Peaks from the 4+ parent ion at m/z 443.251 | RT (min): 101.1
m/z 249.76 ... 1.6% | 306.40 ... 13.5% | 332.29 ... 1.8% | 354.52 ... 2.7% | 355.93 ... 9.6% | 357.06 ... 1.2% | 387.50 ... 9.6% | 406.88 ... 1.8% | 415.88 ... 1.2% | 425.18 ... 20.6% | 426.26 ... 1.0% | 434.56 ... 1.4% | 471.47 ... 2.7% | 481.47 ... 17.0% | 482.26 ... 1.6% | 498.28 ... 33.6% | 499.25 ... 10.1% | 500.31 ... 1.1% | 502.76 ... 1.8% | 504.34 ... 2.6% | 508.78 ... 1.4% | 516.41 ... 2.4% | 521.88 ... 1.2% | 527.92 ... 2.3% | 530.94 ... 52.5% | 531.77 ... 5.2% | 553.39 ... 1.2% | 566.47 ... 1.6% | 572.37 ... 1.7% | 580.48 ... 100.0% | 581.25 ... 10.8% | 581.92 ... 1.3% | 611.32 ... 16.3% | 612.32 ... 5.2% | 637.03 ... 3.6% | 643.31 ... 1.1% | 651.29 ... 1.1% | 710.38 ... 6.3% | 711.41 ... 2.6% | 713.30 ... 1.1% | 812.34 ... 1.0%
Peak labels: {"y5++": 306.40, "b9+++": 354.52, "y6++": 355.93, "b10+++": 387.50, "b11+++": 425.18, "b8++": 481.47, "y4": 498.28, "y4 isotope": 499.25, "b4": 504.34, "b9++": 530.94, "b10++": 580.48, "y5": 611.32, "y5 isotope": 612.32, "b11++": 637.03, "y6": 710.38, "y6 isotope": 711.41}
Suggested sequence: KFVEKDDVVVIGFFK
Probability correct: 99%
Other contenders: nothing close
Chemical formula: C86H132N18O22
Intensity explained: 86%
Bond coverage: 5 of 14

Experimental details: The biological source of the sample is Magallana gigas. Conditions of this sample: material: gill mitochondria; extract: phosphoprotein-enriched mitochondrial proteins. The proteins were cleaved with trypsin. The experiment used CID for fragmentation. Low-resolution MS/MS; allow 0.5 m/z on fragment masses.